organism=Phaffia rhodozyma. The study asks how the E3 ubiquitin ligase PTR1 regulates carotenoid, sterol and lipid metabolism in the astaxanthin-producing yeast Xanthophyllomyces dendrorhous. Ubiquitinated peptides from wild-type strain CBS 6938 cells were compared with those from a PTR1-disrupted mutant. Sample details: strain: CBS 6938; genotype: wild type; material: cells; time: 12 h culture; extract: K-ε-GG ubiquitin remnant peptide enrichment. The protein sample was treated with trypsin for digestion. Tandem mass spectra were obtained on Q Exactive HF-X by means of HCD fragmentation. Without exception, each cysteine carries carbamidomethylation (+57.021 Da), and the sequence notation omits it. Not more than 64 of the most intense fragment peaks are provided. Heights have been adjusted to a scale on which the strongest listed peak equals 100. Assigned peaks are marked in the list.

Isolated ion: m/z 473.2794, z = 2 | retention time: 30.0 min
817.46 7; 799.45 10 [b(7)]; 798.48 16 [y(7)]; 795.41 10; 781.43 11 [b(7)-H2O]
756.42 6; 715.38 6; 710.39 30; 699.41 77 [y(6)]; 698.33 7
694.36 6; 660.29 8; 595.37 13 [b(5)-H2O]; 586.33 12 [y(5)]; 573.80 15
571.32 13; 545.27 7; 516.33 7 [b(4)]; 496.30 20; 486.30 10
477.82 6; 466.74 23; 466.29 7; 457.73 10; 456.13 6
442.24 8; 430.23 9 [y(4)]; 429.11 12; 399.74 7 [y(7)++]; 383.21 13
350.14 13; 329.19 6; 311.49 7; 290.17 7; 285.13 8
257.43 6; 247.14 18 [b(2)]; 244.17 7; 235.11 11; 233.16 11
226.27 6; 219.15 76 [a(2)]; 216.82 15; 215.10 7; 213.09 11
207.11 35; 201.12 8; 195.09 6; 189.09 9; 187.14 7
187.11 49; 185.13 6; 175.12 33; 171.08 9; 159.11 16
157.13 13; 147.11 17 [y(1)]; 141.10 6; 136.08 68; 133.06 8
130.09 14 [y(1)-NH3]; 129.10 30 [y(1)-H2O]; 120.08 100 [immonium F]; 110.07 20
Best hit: FVLRPGEK
Assignment confidence: almost certain
Modifications: none | Chemical formula: C44H72N12O11 | Explained intensity: 40% | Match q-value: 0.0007 | Source protein: ubiquitinyl hydrolase 1 (A0A0F7SHM3) | Position in protein: 1023-1030 | Species: Phaffia rhodozyma | Precursor neutral mass: 944.544 Da